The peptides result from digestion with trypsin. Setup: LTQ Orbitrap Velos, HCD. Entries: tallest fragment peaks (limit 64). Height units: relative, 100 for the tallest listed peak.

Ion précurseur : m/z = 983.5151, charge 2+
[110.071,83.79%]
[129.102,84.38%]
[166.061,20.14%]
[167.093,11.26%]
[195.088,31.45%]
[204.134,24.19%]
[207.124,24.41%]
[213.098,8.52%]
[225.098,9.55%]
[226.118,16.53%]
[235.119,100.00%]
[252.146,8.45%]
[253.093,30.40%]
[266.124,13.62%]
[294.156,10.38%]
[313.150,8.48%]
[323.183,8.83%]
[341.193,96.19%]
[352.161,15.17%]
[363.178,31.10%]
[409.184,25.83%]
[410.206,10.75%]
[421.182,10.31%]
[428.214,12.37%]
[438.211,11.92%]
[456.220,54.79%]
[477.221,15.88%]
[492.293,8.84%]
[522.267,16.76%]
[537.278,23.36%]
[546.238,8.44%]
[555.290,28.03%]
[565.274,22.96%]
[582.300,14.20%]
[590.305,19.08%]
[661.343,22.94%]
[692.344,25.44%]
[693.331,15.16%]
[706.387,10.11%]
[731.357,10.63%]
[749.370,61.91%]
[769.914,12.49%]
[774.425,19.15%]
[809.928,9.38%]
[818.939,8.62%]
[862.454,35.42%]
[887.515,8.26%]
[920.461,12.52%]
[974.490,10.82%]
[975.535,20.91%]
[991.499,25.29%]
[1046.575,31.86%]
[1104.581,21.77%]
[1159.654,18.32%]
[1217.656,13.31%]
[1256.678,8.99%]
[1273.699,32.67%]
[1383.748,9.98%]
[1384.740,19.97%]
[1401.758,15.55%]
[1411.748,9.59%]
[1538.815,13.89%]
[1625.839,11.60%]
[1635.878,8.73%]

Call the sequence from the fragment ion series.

The precursor's neutral mass is 1965.016 Da, given m/z 983.5151 and charge 2+.

From the C-terminus, the y series, with water plus one proton (19.018) as its origin:
y2 204.134: +185.116 = a gap that may be G + K (this step gives no order)
y3 341.193: +137.059 = H
y4 456.220: +115.027 = D
y5 555.290: +99.070 = V
y6 692.344: +137.054 = H
y7 749.370: +57.026 = G
y8 862.454: +113.084 = L/I
y9 975.535: +113.081 = L/I
y10 1046.575: +71.040 = A
y11 1159.654: +113.079 = L/I
y12 1273.699: +114.045 = N
y13 1401.758: +128.059 = Q
y14 1538.815: +137.057 = H
y15 1635.878: +97.063 = P
From the final y ion to the whole peptide (MH+): 330.14 = a gap (residues unknown)

Beginning at a proton (1.007), read the b ions from the N-terminus:
b ion 428.214: +427.207 = a gap (residues unknown)
b ion 565.274: +137.060 = H
b ion 693.331: +128.057 = Q
b ion 920.461: +227.130 = a gap that may be A + R, or L/I + N, or Q + V (this step gives no order)
b ion 991.499: +71.038 = A
b ion 1104.581: +113.082 = L/I
b ion 1217.656: +113.075 = L/I
b ion 1411.748: +194.092 = a gap that may be G + H, or P + P (this step gives no order)
b ion 1625.839: +214.091 = a gap that may be D + V (this step gives no order)
Subtract the last b ion from the whole peptide (MH+, less water): 322.17 = a gap (residues unknown)

Putting the steps together: [330.14]PHQNLALLGHVDH[185.116]. This is not a full sequence. Each L may be isoleucine.

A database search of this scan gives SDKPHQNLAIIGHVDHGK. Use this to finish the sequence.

SDK weighs 330.154, for the gap of 330.14.
GK weighs 185.116, for the gap of 185.116.
Peptide mass: 1965.018 Da (calculated).

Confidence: almost certain, 99%
Identified fragments: 204.13 [y2]; 341.19 [y3]; 456.22 [y4]; 555.29 [y5]; 692.34 [y6]; 749.37 [y7]; 862.45 [y8]; 975.54 [y9]; 1046.58 [y10]; 1159.65 [y11]; 1273.70 [y12]; 1401.76 [y13]; 1538.82 [y14]; 769.91 [y14^2]; 1635.88 [y15]; 428.21 [b4]; 565.27 [b5]; 693.33 [b6]; 920.46 [b8]; 991.50 [b9]; 1104.58 [b10]; 1217.66 [b11]; 1411.75 [b13]; 1625.84 [b15]; 129.10 [y1-H2O]; 323.18 [y3-H2O]; 438.21 [y4-H2O]; 537.28 [y5-H2O]; 731.36 [y7-H2O]; 1383.75 [y13-H2O]; 1384.74 [y13-NH3]; 809.93 [y15-NH3^2]; 313.15 [b3-H2O]; 410.21 [b4-H2O]; 1256.68 [b12-H2O]; 167.09 [internal GH-CO]; 195.09 [internal GH]; 207.12 [internal PH-CO]; 225.10 [internal DH-CO]; 235.12 [internal PH]; 253.09 [internal DH]; 266.12 [internal HQ]; 294.16 [internal GHV]; 352.16 [internal HVD]; 363.18 [internal PHQ]; 409.18 [internal GHVD]; 477.22 [internal PHQN]; 590.31 [internal PHQNL]; 661.34 [internal PHQNLA]; 110.07 [H immonium]